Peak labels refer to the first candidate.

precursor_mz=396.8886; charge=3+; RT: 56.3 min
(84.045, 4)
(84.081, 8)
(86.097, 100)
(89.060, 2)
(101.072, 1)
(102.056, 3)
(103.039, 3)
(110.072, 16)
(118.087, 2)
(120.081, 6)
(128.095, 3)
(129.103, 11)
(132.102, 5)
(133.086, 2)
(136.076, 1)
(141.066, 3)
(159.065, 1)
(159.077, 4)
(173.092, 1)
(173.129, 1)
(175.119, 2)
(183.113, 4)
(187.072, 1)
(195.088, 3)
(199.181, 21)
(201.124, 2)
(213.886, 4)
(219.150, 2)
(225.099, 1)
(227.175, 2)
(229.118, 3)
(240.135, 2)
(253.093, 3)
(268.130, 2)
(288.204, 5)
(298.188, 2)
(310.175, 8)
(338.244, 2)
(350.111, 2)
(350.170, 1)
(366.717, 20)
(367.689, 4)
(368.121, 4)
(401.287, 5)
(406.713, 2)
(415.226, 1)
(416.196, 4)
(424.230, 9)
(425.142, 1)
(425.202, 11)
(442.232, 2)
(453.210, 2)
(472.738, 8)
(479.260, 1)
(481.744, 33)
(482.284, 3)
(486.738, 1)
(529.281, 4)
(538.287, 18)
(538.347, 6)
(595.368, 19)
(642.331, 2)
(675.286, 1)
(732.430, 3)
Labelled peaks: 132.102 -> y1, 288.204 -> y2, 401.287 -> y3, 538.347 -> y4, 595.368 -> y5, 298.188 -> y5 2+, 732.430 -> y6, 366.717 -> y6 2+, 424.230 -> y7 2+, 481.744 -> y8 2+, 538.287 -> y9 2+, 227.175 -> b2, 529.281 -> b9 2+, 415.226 -> y7-H2O 2+, 472.738 -> y8-H2O 2+, 199.181 -> a2, 195.088 -> internal-HG, 201.124 -> internal-LD-CO, 225.099 -> internal-DH-CO, 229.118 -> internal-LD, 253.093 -> internal-DH, 368.121 -> internal-DDH, 425.142 -> internal-DDHG, 86.097 -> immonium L/I, 110.072 -> immonium H
Best match: LLDDHGHIRI
Conf.: 0.99
Formula: C52H85N17O15
Precursor error: +2.4 ppm
Backbone bonds with an ion: 9 of 9
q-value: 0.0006
Taxon: Homo sapiens
Neutral mass: 1187.644 Da
Order not fixed by the main ion series: none

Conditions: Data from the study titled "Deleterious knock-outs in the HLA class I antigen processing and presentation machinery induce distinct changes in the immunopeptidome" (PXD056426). The sample was sourced from Homo sapiens. No digest: the peptides were measured without adding a protease. MS2 spectra: HCD, acquired on Q Exactive HF.